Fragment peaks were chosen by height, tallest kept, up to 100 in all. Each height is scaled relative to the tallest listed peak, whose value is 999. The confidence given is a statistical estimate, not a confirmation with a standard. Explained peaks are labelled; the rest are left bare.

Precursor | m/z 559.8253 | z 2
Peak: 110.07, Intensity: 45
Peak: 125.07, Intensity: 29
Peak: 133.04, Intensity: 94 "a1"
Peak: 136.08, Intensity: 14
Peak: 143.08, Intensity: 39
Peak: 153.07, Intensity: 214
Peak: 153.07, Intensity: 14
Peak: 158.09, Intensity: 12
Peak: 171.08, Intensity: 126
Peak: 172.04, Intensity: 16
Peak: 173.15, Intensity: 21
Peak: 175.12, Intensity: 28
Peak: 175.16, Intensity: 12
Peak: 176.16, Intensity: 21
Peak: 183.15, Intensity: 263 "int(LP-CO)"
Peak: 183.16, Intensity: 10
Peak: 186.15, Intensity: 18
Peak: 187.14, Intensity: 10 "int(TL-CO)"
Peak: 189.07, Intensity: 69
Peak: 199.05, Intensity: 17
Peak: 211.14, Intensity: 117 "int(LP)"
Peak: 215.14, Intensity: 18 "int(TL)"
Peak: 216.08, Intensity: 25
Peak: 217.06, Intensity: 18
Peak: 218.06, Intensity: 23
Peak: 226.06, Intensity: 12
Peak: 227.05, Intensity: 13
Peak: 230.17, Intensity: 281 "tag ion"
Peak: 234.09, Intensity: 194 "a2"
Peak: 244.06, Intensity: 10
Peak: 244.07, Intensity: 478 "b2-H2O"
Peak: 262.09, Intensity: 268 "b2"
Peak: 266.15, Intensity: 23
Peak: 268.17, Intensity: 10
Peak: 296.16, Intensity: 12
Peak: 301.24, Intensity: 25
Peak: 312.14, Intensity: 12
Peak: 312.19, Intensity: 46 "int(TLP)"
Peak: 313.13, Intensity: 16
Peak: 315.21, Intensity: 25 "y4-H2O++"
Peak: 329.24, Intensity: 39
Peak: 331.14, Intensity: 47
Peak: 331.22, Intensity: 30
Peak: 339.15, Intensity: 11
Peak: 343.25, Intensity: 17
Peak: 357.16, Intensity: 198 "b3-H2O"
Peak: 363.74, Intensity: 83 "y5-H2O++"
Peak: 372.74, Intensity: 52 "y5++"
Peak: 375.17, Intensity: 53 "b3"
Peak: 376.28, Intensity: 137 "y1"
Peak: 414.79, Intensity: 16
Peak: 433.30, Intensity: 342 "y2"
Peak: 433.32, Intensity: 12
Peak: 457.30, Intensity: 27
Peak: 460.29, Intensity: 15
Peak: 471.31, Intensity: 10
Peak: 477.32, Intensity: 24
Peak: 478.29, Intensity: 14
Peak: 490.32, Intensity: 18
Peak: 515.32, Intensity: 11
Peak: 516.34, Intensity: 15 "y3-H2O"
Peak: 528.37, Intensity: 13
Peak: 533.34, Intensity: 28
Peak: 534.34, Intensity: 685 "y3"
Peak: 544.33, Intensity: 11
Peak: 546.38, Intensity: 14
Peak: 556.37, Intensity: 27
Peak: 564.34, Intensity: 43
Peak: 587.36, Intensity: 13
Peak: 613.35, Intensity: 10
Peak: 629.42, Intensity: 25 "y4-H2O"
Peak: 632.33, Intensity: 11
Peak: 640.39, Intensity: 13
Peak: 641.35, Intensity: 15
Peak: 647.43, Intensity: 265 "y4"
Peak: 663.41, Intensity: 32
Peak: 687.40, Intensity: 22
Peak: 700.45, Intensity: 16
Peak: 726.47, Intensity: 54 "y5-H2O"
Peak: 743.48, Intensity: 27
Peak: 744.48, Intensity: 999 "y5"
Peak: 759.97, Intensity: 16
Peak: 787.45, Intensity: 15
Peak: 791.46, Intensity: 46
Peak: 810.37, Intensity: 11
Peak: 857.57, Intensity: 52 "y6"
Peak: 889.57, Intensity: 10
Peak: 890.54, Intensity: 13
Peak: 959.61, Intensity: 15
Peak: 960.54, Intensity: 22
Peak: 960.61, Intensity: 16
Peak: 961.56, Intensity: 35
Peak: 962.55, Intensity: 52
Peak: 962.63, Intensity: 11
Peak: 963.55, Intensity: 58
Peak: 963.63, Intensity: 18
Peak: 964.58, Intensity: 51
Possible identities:
  C[+57.0215]TLPLTGK[+229.1629], probability 99%
Formula: C46[13C]4H88N11[15N]O14S; Calculated monoisotopic mass: 1117.6368 Da; Precursor mass error: -0.7 ppm; Matched intensity: 72%; Source protein: Succinyl-CoA:3-ketoacid coenzyme A transferase 1, mitochondrial (Oxct1, Q9D0K2); Taxon: Mus musculus; Observed mass: 1117.636 Da

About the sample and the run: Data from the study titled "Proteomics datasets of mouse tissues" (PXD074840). Sample source (organism): Mus musculus. Sample conditions: strain: C57BL/6N; sex: male and female mixed in TMT set. Proteolysis: trypsin. Fragmentation by HCD; spectra measured on Orbitrap Exploris 240.